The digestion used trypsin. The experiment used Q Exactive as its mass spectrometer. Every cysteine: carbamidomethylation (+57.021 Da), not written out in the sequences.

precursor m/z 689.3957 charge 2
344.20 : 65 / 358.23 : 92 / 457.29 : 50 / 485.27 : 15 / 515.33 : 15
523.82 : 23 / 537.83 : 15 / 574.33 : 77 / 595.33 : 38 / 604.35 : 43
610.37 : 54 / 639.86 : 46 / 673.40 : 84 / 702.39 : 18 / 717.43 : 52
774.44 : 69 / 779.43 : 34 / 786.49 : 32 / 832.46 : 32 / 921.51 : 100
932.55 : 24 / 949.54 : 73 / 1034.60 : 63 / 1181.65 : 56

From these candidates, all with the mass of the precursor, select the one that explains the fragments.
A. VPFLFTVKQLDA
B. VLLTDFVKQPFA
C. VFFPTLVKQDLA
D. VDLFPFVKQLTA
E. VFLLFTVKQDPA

A; VPFLFTVKQLDA.

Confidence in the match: 99%
Peaks accounted for: 921.51 = y8; 673.40 = y6; 574.33 = y5; 774.44 = y7; 344.20 = b3; 1034.60 = y9; 1181.65 = y10; 639.86 = y11^2; 604.35 = b5; 932.55 = b8; 485.27 = KQLD internal